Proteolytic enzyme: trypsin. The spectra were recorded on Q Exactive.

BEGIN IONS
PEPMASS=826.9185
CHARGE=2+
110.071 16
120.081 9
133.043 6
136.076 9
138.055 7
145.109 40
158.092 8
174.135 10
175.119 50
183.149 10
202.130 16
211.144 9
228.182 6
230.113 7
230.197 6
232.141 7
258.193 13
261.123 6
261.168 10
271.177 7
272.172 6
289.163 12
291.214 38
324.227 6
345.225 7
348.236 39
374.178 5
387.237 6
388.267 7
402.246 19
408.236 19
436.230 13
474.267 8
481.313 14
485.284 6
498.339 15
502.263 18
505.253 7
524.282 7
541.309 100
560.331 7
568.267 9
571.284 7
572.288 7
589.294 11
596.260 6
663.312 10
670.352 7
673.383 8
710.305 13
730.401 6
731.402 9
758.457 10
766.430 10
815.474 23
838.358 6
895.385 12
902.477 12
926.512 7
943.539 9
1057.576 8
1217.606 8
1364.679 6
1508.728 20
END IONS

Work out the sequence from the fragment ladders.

The precursor's neutral mass is 1651.822 Da, given m/z 826.9185 and charge 2+.

Take water plus a proton (19.018) as the start and read the y series from the C-terminus:
y1 175.119: +156.101 = R
y(n) 498.339: +323.220 = an unassigned stretch
y(n) 758.457: +260.118 = a gap (could be L/I + M(+15.99), or P + Y, in either order)
y(n) 815.474: +57.017 = G
y(n) 943.539: +128.065 = Q
y(n) 1057.576: +114.037 = N
y(n) 1217.606: +160.030 = C(+57.02)
y(n) 1364.679: +147.073 = F
What remains between the final y ion and the whole peptide (MH+)? 288.15 = a gap (could be G + S, after taking off the terminal +144.10, in either order)

b ions, from the N-terminus, starting at a proton (1.007):
b1 202.130: +201.123 = G with the terminal +144.10
b2 289.163: +87.033 = S
b3 436.230: +147.067 = F
b4 596.260: +160.030 = C(+57.02)
b5 710.305: +114.045 = N
b6 838.358: +128.053 = Q
b7 895.385: +57.027 = G

Partial sequence: [iTRAQ4plex]-GSFC[Carbamidomethyl]NQG{260.118}{323.220}R.

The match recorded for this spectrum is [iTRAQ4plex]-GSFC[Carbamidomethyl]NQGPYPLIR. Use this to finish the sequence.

260.118: PY, 260.116 by calculation
323.220: PLI, 323.221 by calculation
The peptide's calculated mass is 1651.826 Da.

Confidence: confident, 99%
Marked peaks:
120.081,F immonium
133.043,C(cam) immonium
136.076,Y immonium
145.109,tag ion
158.092,y1-NH3
174.135,a1
175.119,y1
202.130,b1
261.168,a2
271.177,y2-NH3
289.163,b2
324.227,int PLI
408.236,y7++
436.230,b3
481.313,y4-NH3
498.339,y4
568.267,a4
596.260,b4
710.305,b5
758.457,y6
815.474,y7
838.358,b6
895.385,b7
926.512,y8-NH3
943.539,y8
1057.576,y9
1217.606,y10
1364.679,y11